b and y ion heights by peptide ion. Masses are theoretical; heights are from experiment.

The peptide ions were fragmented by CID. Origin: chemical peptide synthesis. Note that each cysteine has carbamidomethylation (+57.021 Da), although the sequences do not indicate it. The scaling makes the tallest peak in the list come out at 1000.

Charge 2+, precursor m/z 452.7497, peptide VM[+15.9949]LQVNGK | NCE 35
147.1128  38 [y1]; 204.1343  64 [y2]; 247.1111  385 [b2]; 318.1772  115 [y3]; 329.6978  26 [y6++];
360.1952  128 [b3]; 403.2155  244 [y7++]; 417.2456  333 [y4]; 488.2537  103 [b4]; 545.3042  192 [y5];
587.3221  90 [b5]; 658.3882  1000 [y6]; 701.3651  77 [b6]; 758.3865  38 [b7]; 805.4236  90 [y7]

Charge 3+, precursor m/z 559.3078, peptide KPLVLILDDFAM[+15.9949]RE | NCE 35
226.1550  20 [b2]; 261.6207  70 [y4++]; 304.1616  180 [y2]; 332.7415  50 [b6++]; 335.1549  170 [y5++];
339.2391  10 [b3]; 389.2835  140 [b7++]; 392.6683  150 [y6++]; 438.3075  210 [b4]; 446.7969  250 [b8++];
450.1818  190 [y7++]; 451.1969  540 [y3]; 504.3104  360 [b9++]; 506.7238  380 [y8++]; 522.2341  1000 [y4];
551.3915  140 [b5]; 577.8446  400 [b10++]; 613.3632  230 [b11++]; 619.8079  80 [y10++]; 664.4756  650 [b6];
669.3025  320 [y5]; 686.8809  240 [b12++]; 725.8842  10 [y12++]; 764.9315  550 [b13++]; 774.4105  30 [y13++];
777.5597  190 [b7]; 784.3294  230 [y6]; 892.5866  100 [b8]; 899.3564  340 [y7]; 1007.6136  120 [b9];
1012.4404  50 [y8]; 1154.6820  20 [b10]

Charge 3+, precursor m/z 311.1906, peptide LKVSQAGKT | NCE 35
120.0655  20 [y1]; 188.6132  40 [y4++]; 242.1863  90 [b2]; 248.1605  20 [y2]; 252.6425  30 [y5++];
278.6763  260 [b5++]; 296.1585  70 [y6++]; 305.1819  1000 [y3]; 341.2547  20 [b3]; 345.6927  160 [y7++];
376.2191  440 [y4]; 406.7531  40 [b8++]; 409.7402  470 [y8++]; 428.2867  30 [b4]; 556.3453  20 [b5]

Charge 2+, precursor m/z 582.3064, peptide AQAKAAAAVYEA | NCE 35
200.1030  67 [b2]; 219.0975  67 [y2]; 342.1954  33 [b8++]; 382.1609  533 [y3]; 391.7296  133 [b9++];
399.2350  67 [b4]; 470.2722  100 [b5]; 473.2613  267 [b10++]; 481.2293  167 [y4]; 482.7585  333 [y10++];
537.7825  933 [b11++]; 541.3093  267 [b6]; 546.7878  167 [y11++]; 552.2664  400 [y5]; 612.3464  200 [b7];
623.3035  133 [y6]; 683.3835  367 [b8]; 694.3406  100 [y7]; 765.3777  100 [y8]; 782.4519  1000 [b9];
945.5153  333 [b10]; 964.5098  67 [y10]